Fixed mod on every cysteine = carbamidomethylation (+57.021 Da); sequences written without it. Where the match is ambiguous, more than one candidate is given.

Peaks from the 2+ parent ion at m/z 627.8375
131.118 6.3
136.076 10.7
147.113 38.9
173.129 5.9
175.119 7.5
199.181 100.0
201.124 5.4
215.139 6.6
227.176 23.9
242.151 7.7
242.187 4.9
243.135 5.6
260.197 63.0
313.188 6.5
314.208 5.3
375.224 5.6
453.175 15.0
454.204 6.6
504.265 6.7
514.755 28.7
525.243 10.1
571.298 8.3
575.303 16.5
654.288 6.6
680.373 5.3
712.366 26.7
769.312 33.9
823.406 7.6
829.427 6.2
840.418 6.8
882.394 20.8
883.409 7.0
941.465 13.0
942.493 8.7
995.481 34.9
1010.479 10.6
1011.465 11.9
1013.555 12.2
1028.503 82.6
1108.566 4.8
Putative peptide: LISTQHAEDIK, 99%
Mods: none | Formula: C54H91N15O19 | Theoretical neutral mass: 1253.6616 Da | Error: -0.9 ppm | Explained intensity: 73% | Bonds covered: 10 of 10 | Precursor neutral mass: 1253.660 Da | Peptide ends: one end was not made by the enzyme | Residues whose order the peaks leave open: none
Assignments: a2 (199.181) | y9 (1028.503) | y2 (260.197) | y1 (147.113) | b9 (995.481) | y9++ (514.755) | y6 (712.366) | b2 (227.176) | y5 (575.303) | int(HAED) (453.175) | y8 (941.465) | y10++ (571.298) | y7 (840.418) | y4 (504.265) | int(STQH) (454.204) | int(IS-CO) (173.129) | y3 (375.224) | int(IS) (201.124) | b3 (314.208) | b6 (680.373) | y2-H2O (242.187) | b10 (1108.566)

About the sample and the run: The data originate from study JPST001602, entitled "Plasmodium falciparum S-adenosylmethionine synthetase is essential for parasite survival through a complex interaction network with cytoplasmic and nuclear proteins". Conditions of this sample: organism: Plasmodium falciparum; strain: NF54; extract: streptavidin pull-down of biotinylated proteins; method: nanoLC-MS/MS Orbitrap Exploris 480 DDA positive mode. Digest: trypsin. Spectra were acquired by HCD fragmentation.